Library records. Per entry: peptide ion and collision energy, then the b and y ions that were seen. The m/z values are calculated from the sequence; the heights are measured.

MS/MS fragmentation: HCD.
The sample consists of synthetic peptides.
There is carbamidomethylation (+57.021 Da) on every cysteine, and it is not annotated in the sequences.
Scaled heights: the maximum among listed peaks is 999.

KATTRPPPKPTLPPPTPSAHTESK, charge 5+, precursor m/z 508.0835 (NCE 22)
416.879|999 = y(12)(3+), 624.815|795 = y(12)(2+), 576.288|642 = y(11)(2+), 644.890|602 = b(12)(2+), 430.263|495 = b(12)(3+), 428.712|369 = y(8)(2+),
462.614|355 = b(13)(3+), 494.965|282 = b(14)(3+), 560.998|265 = b(16)(3+), 527.762|232 = y(10)(2+), 234.145|195 = y(2), 856.416|130 = y(8),
489.298|113 = b(9)(2+), 601.294|102 = y(5), 520.607|62 = y(15)(3+), 464.235|58 = y(4), 558.336|52 = b(5), 759.363|45 = y(7),
384.528|42 = y(11)(3+), 672.331|42 = y(6), 454.574|32 = y(13)(3+), 279.672|31 = b(5)(2+), 301.151|30 = y(5)(2+), 147.113|29 = y(1)

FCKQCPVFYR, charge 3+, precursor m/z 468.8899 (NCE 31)
485.251|999 = y(3), 681.372|798 = y(5), 584.319|294 = y(4), 969.461|246 = y(7), 841.403|246 = y(6), 175.119|196 = y(1),
338.182|137 = y(2), 308.106|113 = b(2), 629.297|111 = y(9)(2+), 724.291|99 = b(5), 564.260|97 = b(4), 341.190|94 = y(5)(2+),
411.175|50 = b(6)(2+), 362.649|46 = b(5)(2+), 436.201|12 = b(3), 282.634|12 = b(4)(2+), 243.129|11 = y(3)(2+)

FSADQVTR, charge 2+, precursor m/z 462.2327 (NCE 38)
776.390|999 = y(7), 689.358|928 = y(6), 175.119|814 = y(1), 503.294|770 = y(4), 618.321|590 = y(5), 235.108|261 = b(2),
375.235|223 = y(3), 276.167|185 = y(2)

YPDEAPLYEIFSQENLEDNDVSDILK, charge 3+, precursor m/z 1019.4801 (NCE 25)
1147.548|999 = y(10), 1191.557|751 = b(10), 1078.473|585 = b(9), 1338.625|415 = b(11), 260.197|392 = y(2), 949.430|391 = b(8),
576.230|384 = b(5), 1374.675|349 = y(12), 575.340|334 = y(5), 786.367|318 = b(7), 147.113|303 = y(1), 903.478|301 = y(8),
1260.632|240 = y(11), 859.908|132 = y(15)(2+), 1503.717|110 = y(13), 674.408|104 = y(6), 1425.657|101 = b(12), 488.308|82 = y(4),
373.281|64 = y(3)

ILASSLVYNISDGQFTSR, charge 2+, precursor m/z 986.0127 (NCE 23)
1287.596|999 = y(11), 897.406|971 = y(8), 1124.533|603 = y(10), 684.429|545 = b(7), 1074.619|360 = b(10), 1386.665|355 = y(12),
585.361|345 = b(6), 510.267|310 = y(4), 1010.490|286 = y(9), 695.347|283 = y(6), 810.374|270 = y(7), 363.199|245 = y(3),
847.492|219 = b(8), 262.151|185 = y(2), 961.535|182 = b(9), 472.277|168 = b(5), 227.175|126 = b(2), 872.929|113 = y(16)(2+),
385.245|92 = b(4), 298.213|88 = b(3), 837.410|71 = y(15)(2+), 175.119|70 = y(1), 1499.749|68 = y(13), 1276.678|62 = b(12),
1461.758|60 = b(14), 1161.651|56 = b(11), 638.326|55 = y(5), 1608.827|34 = b(15), 1586.781|31 = y(14), 1744.850|21 = y(16),
793.894|19 = y(14)(2+), 1673.813|19 = y(15), 929.471|18 = y(17)(2+), 1333.700|7 = b(13), 1709.875|7 = b(16), 750.378|5 = y(13)(2+),
644.302|5 = y(11)(2+)

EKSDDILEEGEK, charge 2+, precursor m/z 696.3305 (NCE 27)
1134.516|999 = y(10), 704.346|488 = y(6), 631.809|344 = y(11)(2+), 591.262|272 = y(5), 462.219|256 = y(4), 333.177|247 = y(3),
817.430|242 = y(7), 1047.484|209 = y(9), 932.457|187 = y(8), 258.145|127 = b(2), 147.113|126 = y(1), 575.231|99 = b(5),
345.177|95 = b(3), 1116.505|86 = b(10), 688.315|82 = b(6), 460.204|75 = b(4), 1245.548|44 = b(11), 930.441|37 = b(8),
276.155|33 = y(2), 1059.484|33 = b(9), 801.399|31 = b(7), 530.246|8 = b(9)(2+), 558.756|5 = b(10)(2+)

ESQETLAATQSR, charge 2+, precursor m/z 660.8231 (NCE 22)
633.331|999 = y(6), 562.294|658 = y(5), 746.416|481 = y(7), 847.463|477 = y(8), 491.257|455 = y(4), 976.506|252 = y(9),
552.786|209 = y(10)(2+), 390.210|161 = y(3), 759.352|135 = b(7), 688.315|120 = b(6), 575.231|105 = b(5), 830.389|104 = b(8),
262.151|87 = y(2), 474.183|86 = b(4), 345.140|75 = b(3), 175.119|56 = y(1), 931.437|51 = b(9), 1104.564|21 = y(10),
596.302|21 = y(11)(2+)

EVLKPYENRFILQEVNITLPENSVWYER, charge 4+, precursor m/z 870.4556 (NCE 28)
1179.543|999 = y(9), 880.473|424 = b(14)(2+), 590.275|414 = y(9)(2+), 987.028|384 = b(16)(2+), 930.007|255 = b(15)(2+), 953.448|162 = y(7),
815.951|154 = b(13)(2+), 653.304|147 = y(4), 1082.490|97 = y(8), 751.922|96 = b(12)(2+), 1292.627|90 = y(10), 229.118|83 = b(2),
1393.675|83 = y(11), 1043.570|78 = b(17)(2+), 729.732|73 = b(18)(3+), 695.380|67 = b(11)(2+), 1094.094|59 = b(18)(2+), 839.405|59 = y(6),
467.225|56 = y(3), 646.817|51 = y(10)(2+), 730.413|42 = b(6), 175.119|39 = y(1), 342.202|35 = b(3), 587.317|35 = b(14)(3+),
304.162|32 = y(2), 696.049|31 = b(17)(3+), 1150.636|30 = b(19)(2+), 859.456|26 = b(7), 470.297|16 = b(4), 1620.802|14 = y(13),
544.303|13 = b(13)(3+)